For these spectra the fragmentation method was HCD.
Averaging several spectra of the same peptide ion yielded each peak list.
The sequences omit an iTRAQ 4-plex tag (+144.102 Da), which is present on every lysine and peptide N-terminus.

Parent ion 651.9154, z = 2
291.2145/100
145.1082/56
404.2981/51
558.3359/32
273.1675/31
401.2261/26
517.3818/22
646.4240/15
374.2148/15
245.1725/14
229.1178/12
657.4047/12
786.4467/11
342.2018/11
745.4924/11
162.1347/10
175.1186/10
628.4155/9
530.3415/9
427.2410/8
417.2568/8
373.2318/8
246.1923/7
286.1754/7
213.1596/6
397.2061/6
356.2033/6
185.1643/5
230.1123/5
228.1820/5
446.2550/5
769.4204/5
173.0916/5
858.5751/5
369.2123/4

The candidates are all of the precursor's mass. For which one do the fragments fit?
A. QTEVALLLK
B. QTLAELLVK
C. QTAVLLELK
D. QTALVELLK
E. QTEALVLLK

The answer is D. Ion matches (b and y): 6 for A, 5 for B, 7 for C, 11 for D and 6 for E.

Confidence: 0.99
Fragment matches:
145.1082	tag ion
173.0916	internal TA
185.1643	internal LV-CO
213.1596	internal LV
229.1178	internal VE
245.1725	a1
273.1675	b1
286.1754	internal TAL
291.2145	y1
342.2018	internal LVE
356.2033	b2-H2O
374.2148	b2
404.2981	y2
417.2568	a3
427.2410	b3-H2O
517.3818	y3
530.3415	a4
558.3359	b4
628.4155	y4-H2O
646.4240	y4
657.4047	b5
745.4924	y5
769.4204	b6-NH3
786.4467	b6
858.5751	y6